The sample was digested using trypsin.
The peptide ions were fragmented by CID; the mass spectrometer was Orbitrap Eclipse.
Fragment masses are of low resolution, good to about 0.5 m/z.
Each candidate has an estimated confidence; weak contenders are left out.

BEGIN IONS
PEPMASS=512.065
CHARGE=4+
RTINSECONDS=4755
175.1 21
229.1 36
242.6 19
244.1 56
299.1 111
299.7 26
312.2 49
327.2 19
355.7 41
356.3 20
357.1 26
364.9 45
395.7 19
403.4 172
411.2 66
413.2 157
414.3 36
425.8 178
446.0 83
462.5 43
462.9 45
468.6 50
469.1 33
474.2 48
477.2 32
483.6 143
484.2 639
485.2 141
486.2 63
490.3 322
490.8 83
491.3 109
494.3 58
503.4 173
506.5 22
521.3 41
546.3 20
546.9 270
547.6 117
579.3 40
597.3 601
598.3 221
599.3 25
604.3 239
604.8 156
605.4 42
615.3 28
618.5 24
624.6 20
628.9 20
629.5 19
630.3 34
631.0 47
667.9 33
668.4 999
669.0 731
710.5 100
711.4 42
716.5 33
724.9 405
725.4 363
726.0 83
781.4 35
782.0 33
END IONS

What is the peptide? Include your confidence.
* (+304.21)-LK(+304.21)ELDQILATHR: 99%

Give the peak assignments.
175.1 y1, 312.2 y2, 413.2 y3, 484.2 y4, 597.3 y5, 299.1 y5^2+, 710.5 y6, 355.7 y6^2+, 477.2 y8^2+, 425.8 b2^2+, 490.3 b3^2+, 546.9 b4^2+, 604.3 b5^2+, 668.4 b6^2+, 724.9 b7^2+, 579.3 y5-H2O, 414.3 y3 iso1, 485.2 y4 iso1, 711.4 y6 iso1

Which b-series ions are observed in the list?
b2, b3, b4, b5, b6 and b7.

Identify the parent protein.
Uncharacterized protein (KY5_3497c, A0A291QAL7), residues 106 to 117.